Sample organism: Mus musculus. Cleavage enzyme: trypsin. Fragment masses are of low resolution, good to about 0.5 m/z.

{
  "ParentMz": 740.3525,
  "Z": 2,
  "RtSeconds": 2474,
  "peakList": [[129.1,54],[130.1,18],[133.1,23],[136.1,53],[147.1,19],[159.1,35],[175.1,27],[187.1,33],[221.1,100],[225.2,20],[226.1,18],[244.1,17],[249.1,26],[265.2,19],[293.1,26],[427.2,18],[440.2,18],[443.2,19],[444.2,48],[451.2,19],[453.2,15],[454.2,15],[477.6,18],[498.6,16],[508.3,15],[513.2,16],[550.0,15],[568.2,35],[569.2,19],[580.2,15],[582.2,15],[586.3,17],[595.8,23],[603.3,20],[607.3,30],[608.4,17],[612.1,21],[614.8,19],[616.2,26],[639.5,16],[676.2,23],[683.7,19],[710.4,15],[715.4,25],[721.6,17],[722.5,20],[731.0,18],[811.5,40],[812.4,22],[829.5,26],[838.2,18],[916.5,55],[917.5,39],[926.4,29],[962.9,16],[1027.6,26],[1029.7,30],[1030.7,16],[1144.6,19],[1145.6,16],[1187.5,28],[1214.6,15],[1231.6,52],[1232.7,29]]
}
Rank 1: TFSDISNFGAHQR (prob. 99%)
Modifications: none; Formula: C64H94N20O21; Monoisotopic mass: 1478.6902 Da; Error: +0.1 ppm; Matched intensity: 34%; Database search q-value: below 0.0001; Precursor neutral mass: 1478.690 Da; Order taken from the database: T1-F2, G9-A10, H11-Q12
Interpreted peaks: 175.1 = y1; 221.1 = a2; 249.1 = b2; 440.2 = y3; 451.2 = b4; 568.2 = y5; 715.4 = y6; 829.5 = y7; 916.5 = y8; 917.5 = y8 M+1; 1029.7 = y9; 1030.7 = y9 M+1; 1144.6 = y10; 1145.6 = y10 M+1; 1214.6 = y11-NH3; 1231.6 = y11; 1232.7 = y11 M+1